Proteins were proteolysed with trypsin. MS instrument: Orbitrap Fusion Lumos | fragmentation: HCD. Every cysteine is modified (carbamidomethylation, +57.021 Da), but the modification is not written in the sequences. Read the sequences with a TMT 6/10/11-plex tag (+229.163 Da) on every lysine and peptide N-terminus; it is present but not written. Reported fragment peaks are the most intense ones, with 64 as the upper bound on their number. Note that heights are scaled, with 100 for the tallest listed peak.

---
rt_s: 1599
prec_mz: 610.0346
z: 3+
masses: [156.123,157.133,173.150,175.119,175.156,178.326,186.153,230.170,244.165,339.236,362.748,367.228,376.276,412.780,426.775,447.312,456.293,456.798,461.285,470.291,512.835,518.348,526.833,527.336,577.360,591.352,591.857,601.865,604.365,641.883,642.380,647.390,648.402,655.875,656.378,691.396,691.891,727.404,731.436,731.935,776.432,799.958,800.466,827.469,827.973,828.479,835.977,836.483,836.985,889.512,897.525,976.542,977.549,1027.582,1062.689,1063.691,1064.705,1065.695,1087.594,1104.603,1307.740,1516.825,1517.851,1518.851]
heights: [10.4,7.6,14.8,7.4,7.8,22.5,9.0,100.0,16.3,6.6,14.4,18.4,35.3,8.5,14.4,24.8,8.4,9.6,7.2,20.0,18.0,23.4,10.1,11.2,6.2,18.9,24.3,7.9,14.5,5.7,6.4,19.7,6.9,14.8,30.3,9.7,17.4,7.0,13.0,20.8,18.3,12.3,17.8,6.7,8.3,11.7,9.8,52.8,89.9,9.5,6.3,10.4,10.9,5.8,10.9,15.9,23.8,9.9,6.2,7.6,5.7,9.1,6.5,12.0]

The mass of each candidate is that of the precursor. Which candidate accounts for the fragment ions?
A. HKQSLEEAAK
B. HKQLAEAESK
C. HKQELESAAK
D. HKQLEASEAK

Chosen: A (HKQSLEEAAK).

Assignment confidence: very strong
Labelled peaks: 230.170: whole tag, 339.236: a1, 362.748: b2²⁺, 367.228: b1, 376.276: y1, 426.775: b3²⁺, 447.312: y2, 461.285: b4-H2O²⁺, 470.291: b4²⁺, 518.348: y3, 526.833: b5²⁺, 527.336: b5²⁺ iso1, 591.352: b6²⁺, 591.857: b6²⁺ iso1, 647.390: y4, 655.875: b7²⁺, 691.396: b8²⁺, 731.436: y9²⁺, 731.935: y9²⁺ iso1, 776.432: y5, 889.512: y6, 976.542: y7, 977.549: y7 iso1, 1104.603: y8